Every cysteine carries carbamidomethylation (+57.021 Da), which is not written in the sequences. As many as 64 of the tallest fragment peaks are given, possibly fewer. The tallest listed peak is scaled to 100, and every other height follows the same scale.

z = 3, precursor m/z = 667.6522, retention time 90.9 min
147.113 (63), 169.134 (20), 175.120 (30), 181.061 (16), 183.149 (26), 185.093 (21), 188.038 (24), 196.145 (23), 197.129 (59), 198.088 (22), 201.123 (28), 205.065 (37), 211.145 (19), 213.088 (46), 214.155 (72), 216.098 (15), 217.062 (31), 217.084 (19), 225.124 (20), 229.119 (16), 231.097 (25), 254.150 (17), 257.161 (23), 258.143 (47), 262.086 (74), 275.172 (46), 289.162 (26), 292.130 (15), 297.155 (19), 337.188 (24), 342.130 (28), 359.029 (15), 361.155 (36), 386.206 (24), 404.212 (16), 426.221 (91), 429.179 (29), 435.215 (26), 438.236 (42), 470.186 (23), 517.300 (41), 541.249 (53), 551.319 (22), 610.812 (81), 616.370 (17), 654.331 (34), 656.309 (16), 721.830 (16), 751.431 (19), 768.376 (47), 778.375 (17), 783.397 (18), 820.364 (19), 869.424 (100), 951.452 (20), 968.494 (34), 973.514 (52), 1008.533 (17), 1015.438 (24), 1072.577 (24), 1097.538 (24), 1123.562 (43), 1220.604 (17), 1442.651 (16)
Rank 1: QIGM[+15.9949]IDTEEVTNLDHNR 0.99
Modifications: oxidation on M4
Chemical formula: C81H133N25O32S
Calculated mass: 1999.9269 Da
Precursor error: +3.9 ppm
Backbone bonds with an ion: 11 of 16
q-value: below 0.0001
From protein: Cation-transporting P-type ATPase N-terminal domain-containing protein (catp-3, O16331)
Species: Caenorhabditis elegans
Fragment matches: y7 869.42, y3 426.22, a2 214.16, y4 541.25, y6 768.38, y8 968.49, y5 654.33, y1 175.12, b4-17 429.18, y2 289.16, y7^2 435.22, b9-18 1015.44, y9 1097.54, b2-17 225.12, y13^2 778.38, y12^2 721.83, b6-18 656.31, y12 1442.65

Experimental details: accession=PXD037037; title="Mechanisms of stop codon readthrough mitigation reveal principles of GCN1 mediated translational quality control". Species in the dataset: Caenorhabditis elegans and Homo sapiens. Digestion was done with trypsin. How were the spectra acquired? On Q Exactive HF, using HCD.